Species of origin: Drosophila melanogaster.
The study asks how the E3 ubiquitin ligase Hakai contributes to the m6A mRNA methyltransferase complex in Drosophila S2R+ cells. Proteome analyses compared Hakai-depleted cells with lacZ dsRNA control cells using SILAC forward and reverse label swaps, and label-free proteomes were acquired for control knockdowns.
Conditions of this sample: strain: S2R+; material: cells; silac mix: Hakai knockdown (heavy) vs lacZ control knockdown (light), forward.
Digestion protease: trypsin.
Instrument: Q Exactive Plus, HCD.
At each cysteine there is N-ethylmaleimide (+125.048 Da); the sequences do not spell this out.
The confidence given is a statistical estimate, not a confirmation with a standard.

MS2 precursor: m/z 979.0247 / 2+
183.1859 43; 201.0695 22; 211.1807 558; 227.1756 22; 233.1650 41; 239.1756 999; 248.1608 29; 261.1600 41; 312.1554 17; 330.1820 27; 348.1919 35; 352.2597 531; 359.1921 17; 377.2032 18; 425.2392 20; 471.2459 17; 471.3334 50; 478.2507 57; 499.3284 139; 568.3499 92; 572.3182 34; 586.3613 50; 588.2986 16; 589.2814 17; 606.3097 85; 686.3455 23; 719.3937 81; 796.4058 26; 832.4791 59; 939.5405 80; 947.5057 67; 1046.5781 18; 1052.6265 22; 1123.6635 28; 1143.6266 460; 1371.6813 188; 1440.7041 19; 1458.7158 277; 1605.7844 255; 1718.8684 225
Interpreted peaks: 248.1608: y2 +TK, 377.2032: y3 +E, 478.2507: y4 +T, 606.3097: y5 +Q, 719.3937: y6 +I, 832.4791: y7 +I, 947.5057: y8 +D, 1046.5781: y9 +V, 1143.6266: y10 +P, 572.3182: y10 2+, 1371.6813: y11 +C, 686.3455: y11 2+, 1458.7158: y12 +S, 1605.7844: y13 +F, 1718.8684: y14 +I, 239.1756: b2 +[Delta:H(2)C(2)]-IV, 352.2597: b3 +I, 499.3284: b4 +F, 586.3613: b5 +S, 359.1921: y3-H2O, 588.2986: y5-H2O, 589.2814: y5-NH3, 1440.7041: y12-H2O, 568.3499: b5-H2O, 796.4058: b6-H2O, 211.1807: a2, 471.3334: a4, 227.1756: internal II, 233.1650: internal IF-CO, 261.1600: internal IF, 312.1554: internal PVD, 330.1820: internal IFS-H2O, 348.1919: internal IFS, 425.2392: internal PVDI
Leading candidate: [Delta:H(2)C(2)]-IVIFSCPVDIIQTETK (fairly confident, 85%)
Precursor error: +3.6 ppm | Protein's organism: Drosophila melanogaster